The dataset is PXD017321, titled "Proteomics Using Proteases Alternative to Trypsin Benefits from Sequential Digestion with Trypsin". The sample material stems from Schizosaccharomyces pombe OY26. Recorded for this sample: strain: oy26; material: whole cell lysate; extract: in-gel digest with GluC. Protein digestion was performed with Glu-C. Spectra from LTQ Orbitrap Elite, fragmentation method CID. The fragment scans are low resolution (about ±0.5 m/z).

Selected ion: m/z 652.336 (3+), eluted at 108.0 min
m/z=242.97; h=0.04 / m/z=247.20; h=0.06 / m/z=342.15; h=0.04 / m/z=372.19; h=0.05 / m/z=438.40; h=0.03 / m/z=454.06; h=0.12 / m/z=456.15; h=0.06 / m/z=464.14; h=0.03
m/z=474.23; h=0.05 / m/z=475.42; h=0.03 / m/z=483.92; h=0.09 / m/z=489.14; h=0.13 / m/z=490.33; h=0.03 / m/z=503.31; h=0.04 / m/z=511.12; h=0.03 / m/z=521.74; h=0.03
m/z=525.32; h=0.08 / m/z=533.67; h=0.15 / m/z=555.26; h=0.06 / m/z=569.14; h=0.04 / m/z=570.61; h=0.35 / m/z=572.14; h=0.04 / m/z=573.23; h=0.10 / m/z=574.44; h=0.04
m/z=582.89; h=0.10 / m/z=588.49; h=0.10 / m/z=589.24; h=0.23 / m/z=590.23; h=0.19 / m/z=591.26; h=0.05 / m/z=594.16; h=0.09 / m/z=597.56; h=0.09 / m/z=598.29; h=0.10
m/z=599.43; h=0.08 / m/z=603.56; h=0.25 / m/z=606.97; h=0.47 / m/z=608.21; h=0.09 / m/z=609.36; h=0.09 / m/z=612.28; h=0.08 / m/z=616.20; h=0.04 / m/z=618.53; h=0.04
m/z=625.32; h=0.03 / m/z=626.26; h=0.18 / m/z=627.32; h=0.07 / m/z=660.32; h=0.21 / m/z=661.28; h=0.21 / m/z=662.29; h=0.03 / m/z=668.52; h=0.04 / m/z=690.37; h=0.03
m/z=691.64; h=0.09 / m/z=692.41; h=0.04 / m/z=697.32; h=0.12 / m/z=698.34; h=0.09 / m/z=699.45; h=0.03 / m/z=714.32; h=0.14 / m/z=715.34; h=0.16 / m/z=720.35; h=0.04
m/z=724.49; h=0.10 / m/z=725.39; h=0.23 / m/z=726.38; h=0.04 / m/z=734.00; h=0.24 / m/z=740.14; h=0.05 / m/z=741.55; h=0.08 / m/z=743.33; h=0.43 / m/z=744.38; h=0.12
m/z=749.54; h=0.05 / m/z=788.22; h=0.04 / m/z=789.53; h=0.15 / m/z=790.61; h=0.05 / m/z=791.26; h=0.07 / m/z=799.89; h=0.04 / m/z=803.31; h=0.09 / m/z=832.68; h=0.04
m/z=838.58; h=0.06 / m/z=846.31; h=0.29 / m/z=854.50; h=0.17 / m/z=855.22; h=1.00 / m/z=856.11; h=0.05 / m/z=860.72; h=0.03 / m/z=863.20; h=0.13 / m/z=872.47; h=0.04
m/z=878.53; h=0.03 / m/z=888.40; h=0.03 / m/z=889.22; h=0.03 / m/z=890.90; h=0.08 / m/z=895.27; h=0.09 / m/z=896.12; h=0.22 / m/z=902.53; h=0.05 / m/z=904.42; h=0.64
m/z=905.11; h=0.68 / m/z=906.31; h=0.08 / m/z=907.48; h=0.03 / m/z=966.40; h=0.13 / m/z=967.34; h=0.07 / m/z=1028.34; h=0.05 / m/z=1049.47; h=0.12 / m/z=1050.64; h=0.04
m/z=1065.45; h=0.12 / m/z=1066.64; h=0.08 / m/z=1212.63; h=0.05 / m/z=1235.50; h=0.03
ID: MVGSVVGIYN[+0.9840]GKLFNQVE (95%)
Calculated monoisotopic mass: 1953.9870 Da
Bonds covered: 9 of 17
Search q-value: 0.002
Observed mass: 1953.986 Da
Residues whose order the peaks leave open: M1-V2, G3-V5, G7-I8, N10-L13, N15-Q16
Ion assignments:
247.20  y2
454.06  b9^2
456.15  b5-H2O
474.23  b5
489.14  y4
490.33  y4+i
525.32  y9^2
555.26  b6-H2O
573.23  b6
606.97  y10^2
612.28  b7-H2O
660.32  b13^2
691.64  y12^2
715.34  a8
734.00  b14^2
741.55  y13^2
743.33  b8
744.38  b8+i
855.22  b16^2
863.20  y16^2
904.42  b17^2
1049.47  y9
1050.64  y9+i
1212.63  y10